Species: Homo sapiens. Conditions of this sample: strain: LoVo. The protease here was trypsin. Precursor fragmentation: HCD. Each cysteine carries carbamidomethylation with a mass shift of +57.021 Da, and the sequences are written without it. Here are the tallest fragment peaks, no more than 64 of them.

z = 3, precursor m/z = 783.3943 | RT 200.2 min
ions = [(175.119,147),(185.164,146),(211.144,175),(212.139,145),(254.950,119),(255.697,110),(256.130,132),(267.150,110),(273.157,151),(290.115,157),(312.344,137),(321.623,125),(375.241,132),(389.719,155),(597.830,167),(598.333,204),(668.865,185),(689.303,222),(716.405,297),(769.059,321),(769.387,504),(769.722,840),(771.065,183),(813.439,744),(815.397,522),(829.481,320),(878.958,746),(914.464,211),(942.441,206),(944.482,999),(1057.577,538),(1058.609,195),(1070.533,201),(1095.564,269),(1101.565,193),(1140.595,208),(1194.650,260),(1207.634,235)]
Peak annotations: 175.12 is y1 +R, 375.24 is y3 +IS, 716.41 is y6 +NNL, 829.48 is y7 +L, 1194.65 is y10 +HEV, 597.83 is y10 2+, 813.44 is y15 2+, 878.96 is y16 2+ +M, 944.48 is y17 2+ +M, 598.33 is y10 2+ M+1
Interpretation: (+43.01)-MGTKMMGGLGFHEVLNNLISR
Confidence in the match: good
PTMs: carbamylation on the N-terminus | Formula: C100H166N30O29S3 | Precursor mass error: +0.5 ppm | Explained intensity: 38% | From protein: Serine-protein kinase ATM (ATM, Q13315) | Residues: 2527-2547